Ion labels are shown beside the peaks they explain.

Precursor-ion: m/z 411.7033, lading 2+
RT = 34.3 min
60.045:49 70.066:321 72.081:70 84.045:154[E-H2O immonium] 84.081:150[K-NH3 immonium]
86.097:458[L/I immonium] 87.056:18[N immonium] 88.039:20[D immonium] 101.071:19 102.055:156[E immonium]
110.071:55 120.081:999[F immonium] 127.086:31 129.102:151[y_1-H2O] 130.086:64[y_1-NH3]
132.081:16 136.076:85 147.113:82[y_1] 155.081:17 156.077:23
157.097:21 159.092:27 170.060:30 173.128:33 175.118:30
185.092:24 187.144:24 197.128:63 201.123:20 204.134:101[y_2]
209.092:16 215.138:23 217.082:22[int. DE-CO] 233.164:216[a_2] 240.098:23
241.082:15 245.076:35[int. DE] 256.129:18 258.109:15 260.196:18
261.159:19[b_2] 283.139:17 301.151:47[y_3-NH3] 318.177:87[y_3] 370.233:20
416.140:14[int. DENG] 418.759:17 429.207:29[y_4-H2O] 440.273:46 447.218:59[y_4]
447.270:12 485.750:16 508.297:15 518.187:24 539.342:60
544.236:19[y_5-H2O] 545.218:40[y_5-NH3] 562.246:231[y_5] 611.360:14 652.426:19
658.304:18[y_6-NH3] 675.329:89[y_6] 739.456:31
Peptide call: FLDENGK
Certainty: near certain
Elemental formula: C36H55N9O13 | Calculated mass: 821.3919 Da | Precursor mass error: +0.1 ppm | Explained intensity: 70% | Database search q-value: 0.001 | Precursor neutral mass: 821.392 Da | Residues the ladder does not order: none

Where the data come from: Sample organism: Mytilus edulis. Conditions of this sample: material: digestive gland mitochondria; extract: phosphoprotein enrichment; treatment: normoxic control. Cleavage enzyme: trypsin. MS instrument: Q Exactive.